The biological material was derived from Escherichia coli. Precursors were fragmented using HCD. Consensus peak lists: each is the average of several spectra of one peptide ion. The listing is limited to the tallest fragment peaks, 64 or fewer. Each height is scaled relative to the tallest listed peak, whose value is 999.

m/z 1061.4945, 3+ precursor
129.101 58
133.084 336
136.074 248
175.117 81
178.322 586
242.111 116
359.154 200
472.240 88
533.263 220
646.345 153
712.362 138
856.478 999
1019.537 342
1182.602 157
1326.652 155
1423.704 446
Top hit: TEQLYDTLFTTSDDEPGSYYPLIAESAR
Estimated confidence: 0.90
Protein match: Uncharacterized protein YejA (yejA, P33913) | Position in protein: 80-107 | Order not fixed by the main ion series: T1-Q3, Y5-E15, G17-S18, P21-L22, A24-A27
Annotated peaks:
y8 856.478
y13 1423.704
y9 1019.537
Imm-Y 136.074
y5 533.263
b3 359.154
y10 1182.602
y12 1326.652
y6 646.345
y13++ 712.362
int. PGS 242.111
b4 472.240
y1 175.117